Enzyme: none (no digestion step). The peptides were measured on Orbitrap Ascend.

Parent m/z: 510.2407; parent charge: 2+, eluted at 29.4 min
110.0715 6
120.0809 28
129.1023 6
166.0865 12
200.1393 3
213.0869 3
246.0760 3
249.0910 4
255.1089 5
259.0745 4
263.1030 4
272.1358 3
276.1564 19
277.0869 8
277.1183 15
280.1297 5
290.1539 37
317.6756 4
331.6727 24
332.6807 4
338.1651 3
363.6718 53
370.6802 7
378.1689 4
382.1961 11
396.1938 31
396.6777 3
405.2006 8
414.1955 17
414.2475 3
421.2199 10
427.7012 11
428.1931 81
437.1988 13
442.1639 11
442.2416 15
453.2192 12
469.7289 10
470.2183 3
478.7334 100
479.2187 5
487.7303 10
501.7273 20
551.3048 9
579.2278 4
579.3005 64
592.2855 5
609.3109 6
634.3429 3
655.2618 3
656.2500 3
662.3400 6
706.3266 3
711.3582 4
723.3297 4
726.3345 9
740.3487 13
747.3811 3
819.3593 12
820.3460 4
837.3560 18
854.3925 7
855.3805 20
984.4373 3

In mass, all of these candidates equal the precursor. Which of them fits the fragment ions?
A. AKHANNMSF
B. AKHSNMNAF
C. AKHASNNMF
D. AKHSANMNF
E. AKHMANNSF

Choose D, AKHSANMNF.

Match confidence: 99%
Peak labels: 120.0809 immonium F; 501.7273 prec-NH3++; 740.3487 b7; 166.0865 y1; 427.7012 b8++; 854.3925 b8; 370.6802 b7++; 609.3109 b6; 110.0715 immonium H; 280.1297 y2; 592.2855 b6-NH3; 723.3297 b7-NH3; 820.3460 y7; 579.2278 y5-NH3; 263.1030 y2-NH3; 200.1393 b2
Likely interfering peptide: DRVAHM(+15.99)EF/2 at m/z 510.73, with 272.1358 b2; 442.1639 y3; 442.2416 b4; 579.3005 b5; 726.3345 b6; 855.3805 b7